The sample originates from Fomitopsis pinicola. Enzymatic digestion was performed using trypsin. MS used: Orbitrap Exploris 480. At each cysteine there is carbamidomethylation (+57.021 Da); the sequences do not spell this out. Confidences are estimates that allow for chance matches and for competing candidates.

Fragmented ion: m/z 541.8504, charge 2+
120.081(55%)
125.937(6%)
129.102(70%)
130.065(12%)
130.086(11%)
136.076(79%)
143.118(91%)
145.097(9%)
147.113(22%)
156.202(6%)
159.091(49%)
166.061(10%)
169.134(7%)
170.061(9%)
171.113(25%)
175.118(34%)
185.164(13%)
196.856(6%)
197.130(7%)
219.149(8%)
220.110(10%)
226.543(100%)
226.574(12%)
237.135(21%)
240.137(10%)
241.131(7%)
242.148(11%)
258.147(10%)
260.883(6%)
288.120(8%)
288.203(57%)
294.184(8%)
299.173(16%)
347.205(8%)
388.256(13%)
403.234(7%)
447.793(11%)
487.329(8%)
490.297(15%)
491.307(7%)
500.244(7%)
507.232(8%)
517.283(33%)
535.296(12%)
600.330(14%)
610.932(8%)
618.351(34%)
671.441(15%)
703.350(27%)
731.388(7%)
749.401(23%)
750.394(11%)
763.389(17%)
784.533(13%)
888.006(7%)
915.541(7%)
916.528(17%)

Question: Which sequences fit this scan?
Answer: AVQLALVLQK
Match confidence: 99%
Could also be: none

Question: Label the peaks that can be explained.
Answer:
mz,ion
147.11,y1
388.26,y3
487.33,y4
671.44,y6
784.53,y7
171.11,b2
299.17,b3
129.10,y1-H2O
130.09,y1-NH3
258.15,y2-NH3
143.12,a2

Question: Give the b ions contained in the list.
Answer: b2 and b3.